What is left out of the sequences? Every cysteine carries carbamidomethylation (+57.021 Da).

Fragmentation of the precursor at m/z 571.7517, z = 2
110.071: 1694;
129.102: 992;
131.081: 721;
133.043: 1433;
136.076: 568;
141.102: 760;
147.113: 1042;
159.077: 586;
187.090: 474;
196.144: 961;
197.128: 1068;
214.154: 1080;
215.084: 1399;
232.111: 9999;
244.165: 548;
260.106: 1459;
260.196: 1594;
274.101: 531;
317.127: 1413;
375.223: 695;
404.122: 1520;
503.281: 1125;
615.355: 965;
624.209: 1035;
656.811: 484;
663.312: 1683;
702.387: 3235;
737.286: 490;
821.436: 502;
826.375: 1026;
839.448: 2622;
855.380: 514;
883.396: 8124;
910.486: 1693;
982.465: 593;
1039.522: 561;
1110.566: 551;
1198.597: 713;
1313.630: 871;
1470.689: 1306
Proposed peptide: CVGYCGADIK
Estimated confidence: almost certain
Monoisotopic mass: 1141.4896 Da | Precursor error: -0.7 ppm | Matched intensity: 57% | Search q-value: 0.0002 | Stretches of unproven order: G6-A7
Fragment annotation:
110.071: 1694 <?>;
129.102: 992 <y1-H2O>;
131.081: 721 <?>;
133.043: 1433 <a1>;
136.076: 568 <Y immonium>;
141.102: 760 <?>;
147.113: 1042 <y1>;
159.077: 586 <?>;
187.090: 474 <?>;
196.144: 961 <?>;
197.128: 1068 <?>;
214.154: 1080 <?>;
215.084: 1399 <?>;
232.111: 9999 <a2>;
244.165: 548 <?>;
260.106: 1459 <b2>;
260.196: 1594 <y2>;
274.101: 531 <?>;
317.127: 1413 <b3>;
375.223: 695 <y3>;
404.122: 1520 <int(CGAD)>;
503.281: 1125 <y5>;
615.355: 965 <?>;
624.209: 1035 <?>;
656.811: 484 <?>;
663.312: 1683 <y6>;
702.387: 3235 <?>;
737.286: 490 <?>;
821.436: 502 <?>;
826.375: 1026 <y7>;
839.448: 2622 <?>;
855.380: 514 <?>;
883.396: 8124 <y8>;
910.486: 1693 <?>;
982.465: 593 <y9>;
1039.522: 561 <?>;
1110.566: 551 <?>;
1198.597: 713 <?>;
1313.630: 871 <?>;
1470.689: 1306 <?>
Probably mixed in: QLSADSAEAHSLNVNR/3 at m/z 571.28, with 615.36 y5; 702.39 y6; 839.45 y7; 910.49 y8; 1039.52 y9; 1110.57 y10; 1470.69 y14

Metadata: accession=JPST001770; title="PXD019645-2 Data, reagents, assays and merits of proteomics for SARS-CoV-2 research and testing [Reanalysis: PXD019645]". Proteolysis was carried out with trypsin. Run on Orbitrap Fusion Lumos.